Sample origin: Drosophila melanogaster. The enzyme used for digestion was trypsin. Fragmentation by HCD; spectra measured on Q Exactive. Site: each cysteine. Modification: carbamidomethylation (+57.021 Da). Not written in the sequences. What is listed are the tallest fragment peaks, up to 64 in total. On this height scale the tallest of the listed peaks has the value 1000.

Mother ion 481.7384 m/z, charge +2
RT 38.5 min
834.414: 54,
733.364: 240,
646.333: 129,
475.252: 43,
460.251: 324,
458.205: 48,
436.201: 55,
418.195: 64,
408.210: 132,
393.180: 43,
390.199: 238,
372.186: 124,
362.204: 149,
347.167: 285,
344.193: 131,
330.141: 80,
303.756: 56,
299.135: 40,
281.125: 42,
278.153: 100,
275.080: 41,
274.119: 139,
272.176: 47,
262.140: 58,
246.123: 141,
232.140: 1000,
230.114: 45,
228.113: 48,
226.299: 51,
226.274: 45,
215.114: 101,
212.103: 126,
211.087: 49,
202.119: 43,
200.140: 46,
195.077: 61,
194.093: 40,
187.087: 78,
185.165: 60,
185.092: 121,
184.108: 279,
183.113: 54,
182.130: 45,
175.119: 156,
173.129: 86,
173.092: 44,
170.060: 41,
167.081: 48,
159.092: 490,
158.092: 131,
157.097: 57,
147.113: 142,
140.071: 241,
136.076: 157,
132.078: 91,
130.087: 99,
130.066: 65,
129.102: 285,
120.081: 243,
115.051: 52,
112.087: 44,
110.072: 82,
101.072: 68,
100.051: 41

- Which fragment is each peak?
  y1 +R	175.119
y2 +G	232.140
y3 +D	347.167
y4 +L	460.251
y5 +W	646.333
y6 +S	733.364
y7 +T	834.414
b2 +QT	230.114
y1-NH3	158.092
y2-NH3	215.114
y3-NH3	330.141
b2-H2O	212.103
b3-H2O	299.135
a1	101.072
a2	202.119
SW-CO internal	246.123
SW internal	274.119
immonium R-NH3	112.087
immonium W	159.092

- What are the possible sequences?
  1) QTSWLDGR - 99%

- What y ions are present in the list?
  y1, y2, y3, y4, y5, y6 and y7.